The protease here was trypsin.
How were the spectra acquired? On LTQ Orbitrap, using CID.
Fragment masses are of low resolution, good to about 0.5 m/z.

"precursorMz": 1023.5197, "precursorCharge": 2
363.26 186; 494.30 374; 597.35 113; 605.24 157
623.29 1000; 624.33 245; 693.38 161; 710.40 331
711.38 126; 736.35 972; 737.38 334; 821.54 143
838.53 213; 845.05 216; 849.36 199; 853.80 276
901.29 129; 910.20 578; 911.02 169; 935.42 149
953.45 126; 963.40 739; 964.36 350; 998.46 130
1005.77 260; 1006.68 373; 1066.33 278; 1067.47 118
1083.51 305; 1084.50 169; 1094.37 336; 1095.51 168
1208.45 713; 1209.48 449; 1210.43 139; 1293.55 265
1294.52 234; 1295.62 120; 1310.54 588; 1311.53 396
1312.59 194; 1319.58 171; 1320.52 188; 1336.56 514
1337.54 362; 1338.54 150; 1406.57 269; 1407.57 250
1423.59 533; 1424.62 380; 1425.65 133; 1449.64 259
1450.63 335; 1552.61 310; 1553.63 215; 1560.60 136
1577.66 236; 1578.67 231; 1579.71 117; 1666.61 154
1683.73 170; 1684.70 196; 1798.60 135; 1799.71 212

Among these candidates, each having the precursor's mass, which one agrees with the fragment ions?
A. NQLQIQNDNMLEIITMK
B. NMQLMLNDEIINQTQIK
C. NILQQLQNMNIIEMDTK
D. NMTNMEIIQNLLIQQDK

Select C (NILQQLQNMNIIEMDTK). Matching the b and y ions to the spectrum gives 4 for A, 2 for B, 23 for C and 1 for D.

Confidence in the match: 99%
Peak assignments: y3 = 363.26 | y4 = 494.30 | y5 = 623.29 | y6 = 736.35 | y7 = 849.36 | y8 = 963.40 | y9 = 1094.37 | y10 = 1208.45 | y11 = 1336.56 | y12 = 1449.64 | y13 = 1577.66 | y15^2+ = 910.20 | b5 = 597.35 | b6 = 710.40 | b7 = 838.53 | b9 = 1083.51 | b11 = 1310.54 | b12 = 1423.59 | b13 = 1552.61 | b14 = 1683.73 | b15 = 1798.60 | y11-NH3 = 1319.58 | y13-NH3 = 1560.60 | b6-NH3 = 693.38 | b7-NH3 = 821.54 | b8-NH3 = 935.42 | b9-NH3 = 1066.33 | b11-NH3 = 1293.55 | b12-NH3 = 1406.57 | y5-H2O or y10^2+ = 605.24 | y5 13C = 624.33 | b6 13C = 711.38 | y6 13C = 737.38 | y8 13C = 964.36 | b9-NH3 13C = 1067.47 | b9 13C = 1084.50 | y9 13C = 1095.51 | y10 13C = 1209.48 | b11-NH3 13C = 1294.52 | b11 13C = 1311.53 | y11 13C = 1337.54 | b12-NH3 13C = 1407.57 | b12 13C = 1424.62 | b13 13C = 1553.63 | y13 13C = 1578.67 | b14 13C = 1684.70